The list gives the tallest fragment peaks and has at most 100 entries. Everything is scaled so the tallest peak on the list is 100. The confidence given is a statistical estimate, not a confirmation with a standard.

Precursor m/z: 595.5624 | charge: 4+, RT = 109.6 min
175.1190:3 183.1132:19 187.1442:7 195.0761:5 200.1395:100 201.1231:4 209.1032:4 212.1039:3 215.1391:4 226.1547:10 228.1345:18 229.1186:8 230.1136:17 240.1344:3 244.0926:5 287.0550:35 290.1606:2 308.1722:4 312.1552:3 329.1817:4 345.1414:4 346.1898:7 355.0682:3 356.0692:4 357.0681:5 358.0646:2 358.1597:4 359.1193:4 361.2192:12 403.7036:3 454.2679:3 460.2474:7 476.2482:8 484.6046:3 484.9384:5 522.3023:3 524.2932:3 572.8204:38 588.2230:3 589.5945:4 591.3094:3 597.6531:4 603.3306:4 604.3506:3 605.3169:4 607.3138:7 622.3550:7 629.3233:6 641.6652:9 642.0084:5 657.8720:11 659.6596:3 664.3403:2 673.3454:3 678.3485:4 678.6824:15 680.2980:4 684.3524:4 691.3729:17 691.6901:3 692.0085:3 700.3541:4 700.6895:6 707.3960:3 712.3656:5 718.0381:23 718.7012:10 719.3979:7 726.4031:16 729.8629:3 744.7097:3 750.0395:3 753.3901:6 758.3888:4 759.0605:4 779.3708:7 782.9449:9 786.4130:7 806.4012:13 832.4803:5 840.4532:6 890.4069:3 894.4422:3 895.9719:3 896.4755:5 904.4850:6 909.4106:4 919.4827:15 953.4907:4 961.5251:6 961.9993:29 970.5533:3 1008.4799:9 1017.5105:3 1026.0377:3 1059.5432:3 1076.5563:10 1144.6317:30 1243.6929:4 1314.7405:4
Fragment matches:
175.12: y1
187.14: int IT-CO
200.14: a2
201.12: int DI-CO
209.10: int HA
215.14: int IT
226.15: int PK
228.13: b2
229.12: int DI
230.11: y4-NH3++
244.09: int QD
308.17: int HAV
312.16: b3-NH3
329.18: b3
345.14: int TQD
346.19: y6++
359.12: int DQD
361.22: y3
403.70: y7++
454.27: int PKLD
460.25: y8++
476.25: y4
484.60: y13+++
484.94: y13+++ isotope
522.30: y14+++
524.29: y9++
572.82: y10++
591.31: precursor-NH3++++
603.33: y16+++
622.36: y11++
641.67: y17+++
657.87: y12++
684.35: y18+++
691.37: y6
718.04: y19+++
726.40: y13++
782.94: y14++
806.40: y7
840.45: y15++
895.97: y16-NH3++
896.48: y16-NH3++ isotope
904.49: y16++
919.48: y8
953.49: y17-NH3++
962.00: y17++
1017.51: y18-NH3++
1026.04: y18++
1059.54: b19++
1076.56: y19++
1144.63: y10
1243.69: y11
1314.74: y12
Best match: NITQDQDIHAVPKLDSKDVSR
Confidence: confident
Mods: none; Elemental formula: C100H167N31O36; Explained intensity: 67%; Bonds covered: 18 of 20; Organism: Staphylococcus aureus; Neutral mass: 2378.220 Da; Order not shown by the fragments: N1-I2, S16-K17

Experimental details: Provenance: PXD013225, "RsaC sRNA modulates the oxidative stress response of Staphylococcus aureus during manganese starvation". The sample under study is from Staphylococcus aureus. Recorded for this sample: material: cytoplasmic proteins; method: label-free nanoLC-MS/MS. Peptides were generated by digestion with trypsin.